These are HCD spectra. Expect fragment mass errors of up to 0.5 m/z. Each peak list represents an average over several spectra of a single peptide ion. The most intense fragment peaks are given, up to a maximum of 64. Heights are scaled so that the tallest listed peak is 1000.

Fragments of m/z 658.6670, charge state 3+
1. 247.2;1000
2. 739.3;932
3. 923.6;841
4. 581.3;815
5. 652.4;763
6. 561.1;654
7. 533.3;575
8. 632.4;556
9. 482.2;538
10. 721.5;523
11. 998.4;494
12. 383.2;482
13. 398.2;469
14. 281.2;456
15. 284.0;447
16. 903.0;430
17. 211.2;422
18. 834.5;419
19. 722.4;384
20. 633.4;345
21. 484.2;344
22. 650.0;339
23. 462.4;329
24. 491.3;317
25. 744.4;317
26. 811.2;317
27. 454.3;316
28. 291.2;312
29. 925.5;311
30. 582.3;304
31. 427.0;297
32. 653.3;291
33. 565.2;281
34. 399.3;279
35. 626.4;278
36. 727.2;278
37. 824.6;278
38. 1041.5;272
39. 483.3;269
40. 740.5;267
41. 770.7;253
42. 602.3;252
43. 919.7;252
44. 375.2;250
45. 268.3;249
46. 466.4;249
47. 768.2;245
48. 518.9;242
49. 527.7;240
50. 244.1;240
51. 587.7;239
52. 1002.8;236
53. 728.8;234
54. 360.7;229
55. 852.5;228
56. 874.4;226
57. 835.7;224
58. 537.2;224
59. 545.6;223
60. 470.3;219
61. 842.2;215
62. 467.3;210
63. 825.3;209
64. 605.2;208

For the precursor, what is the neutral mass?
Neutral mass = 3 × (m/z − 1.00728) = 1972.979 Da.

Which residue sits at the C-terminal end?
Methionine (M).

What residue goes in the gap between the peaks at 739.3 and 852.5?
The observed gap, 113.2, agrees with the residue mass of leucine or isoleucine (L/I), 113.1.

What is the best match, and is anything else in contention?
DPLGVVASIAPWNYPLMM (confident)

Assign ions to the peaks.
281.2  y2
383.2  b4
427.0  b9^2
462.4  b10^2
482.2  b5
491.3  y4
581.3  b6
582.3  b6 iso1
652.4  b7
653.3  b7 iso1
739.3  b8
740.5  b8 iso1
768.2  y6
852.5  b9
923.6  b10